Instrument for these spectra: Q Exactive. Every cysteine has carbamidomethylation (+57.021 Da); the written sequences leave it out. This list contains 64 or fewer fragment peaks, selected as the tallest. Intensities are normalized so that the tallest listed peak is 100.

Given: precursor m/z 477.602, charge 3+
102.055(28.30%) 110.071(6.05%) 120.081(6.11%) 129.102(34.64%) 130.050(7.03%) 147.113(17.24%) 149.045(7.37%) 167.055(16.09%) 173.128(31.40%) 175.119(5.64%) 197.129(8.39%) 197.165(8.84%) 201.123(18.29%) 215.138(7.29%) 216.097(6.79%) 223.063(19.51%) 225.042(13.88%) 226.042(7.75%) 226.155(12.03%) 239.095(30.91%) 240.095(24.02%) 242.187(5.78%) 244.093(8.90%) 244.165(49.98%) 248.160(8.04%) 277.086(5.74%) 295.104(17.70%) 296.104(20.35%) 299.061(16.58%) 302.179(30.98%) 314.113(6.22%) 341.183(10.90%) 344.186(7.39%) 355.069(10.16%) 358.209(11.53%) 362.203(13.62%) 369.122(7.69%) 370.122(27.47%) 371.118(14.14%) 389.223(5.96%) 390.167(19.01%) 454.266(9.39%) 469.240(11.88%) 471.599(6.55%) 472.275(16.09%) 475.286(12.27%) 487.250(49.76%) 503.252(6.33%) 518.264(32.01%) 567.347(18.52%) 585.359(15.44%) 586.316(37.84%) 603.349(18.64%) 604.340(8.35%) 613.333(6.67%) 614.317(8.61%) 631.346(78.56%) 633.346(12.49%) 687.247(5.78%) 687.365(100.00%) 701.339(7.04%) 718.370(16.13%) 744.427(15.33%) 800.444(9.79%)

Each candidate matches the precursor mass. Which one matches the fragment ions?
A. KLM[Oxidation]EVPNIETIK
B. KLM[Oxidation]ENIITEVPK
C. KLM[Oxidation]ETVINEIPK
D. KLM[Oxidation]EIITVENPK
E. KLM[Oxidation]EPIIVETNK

(D)
How many b and y ions match? 7 for A, 6 for B, 6 for C, 13 for D and 5 for E.

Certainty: 99%
Matched peaks:
ion	m/z
imm E	102.055
y1-18	129.102
y1	147.113
internal TV-28	173.128
internal IT-18	197.129
internal TV	201.123
internal IT	215.138
internal EN-28	216.097
y2-18	226.155
b2	242.187
internal EN	244.093
y2	244.165
internal M[Oxidation]E	277.086
y3-17	341.183
y6^2	344.186
y3	358.209
b3	389.223
internal LM[Oxidation]E	390.167
b4-64	454.266
y4-18	469.240
prec-18^3	471.599
y4	487.250
internal LM[Oxidation]EI	503.252
b4	518.264
b5-64	567.347
y5	586.316
a5	603.349
b5-18	613.333
b5-17	614.317
b5	631.346
y6	687.365
b6	744.427
y7	800.444